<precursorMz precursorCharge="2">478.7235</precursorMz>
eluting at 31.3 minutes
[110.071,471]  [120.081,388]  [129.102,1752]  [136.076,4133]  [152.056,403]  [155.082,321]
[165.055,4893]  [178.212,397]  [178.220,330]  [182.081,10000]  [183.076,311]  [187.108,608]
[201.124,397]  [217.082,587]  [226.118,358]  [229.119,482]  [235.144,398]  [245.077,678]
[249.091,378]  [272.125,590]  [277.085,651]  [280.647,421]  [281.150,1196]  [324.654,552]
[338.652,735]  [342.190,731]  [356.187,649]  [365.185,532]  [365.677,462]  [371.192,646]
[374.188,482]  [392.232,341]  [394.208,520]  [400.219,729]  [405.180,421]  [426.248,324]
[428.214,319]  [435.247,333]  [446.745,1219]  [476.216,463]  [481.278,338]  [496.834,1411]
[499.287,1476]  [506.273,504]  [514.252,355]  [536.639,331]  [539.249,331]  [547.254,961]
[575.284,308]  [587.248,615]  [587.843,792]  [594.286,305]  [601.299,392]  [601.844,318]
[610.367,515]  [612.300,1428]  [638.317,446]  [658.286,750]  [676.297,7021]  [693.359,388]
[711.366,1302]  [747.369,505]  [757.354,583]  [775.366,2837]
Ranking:
- M[Oxidation]EKAAEVY [secure]
Modified residues: oxidation on M1 | Chemical formula: C41H65N9O15S | Calculated monoisotopic mass: 955.4321 Da | Explained intensity: 57% | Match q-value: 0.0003 | From protein: Hepatoma-derived growth factor-related protein 2 (HDGFL2, Q7Z4V5) | Species: Homo sapiens
Peak labels: 136.076 -> immonium Y, 182.081 -> y1, 201.124 -> internal EV-CO, 229.119 -> internal EV, 249.091 -> a2, 272.125 -> internal AAE, 277.085 -> b2, 281.150 -> y2, 338.652 -> b6²⁺, 371.192 -> internal AAEV, 400.219 -> internal EKAA, 405.180 -> b3, 476.216 -> b4, 547.254 -> b5, 612.300 -> b6-CH4SO, 658.286 -> b6-H2O, 676.297 -> b6, 711.366 -> b7-CH4SO, 747.369 -> a7, 757.354 -> b7-H2O, 775.366 -> b7

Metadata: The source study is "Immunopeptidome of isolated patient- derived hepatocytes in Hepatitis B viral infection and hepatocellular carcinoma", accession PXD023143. Taxon: Homo sapiens. Sample conditions: extract: HLA-I bound peptides (immunoprecipitation). Sample preparation did not include digestion with a protease. Acquisition details: instrument Orbitrap Fusion Lumos, fragmentation HCD.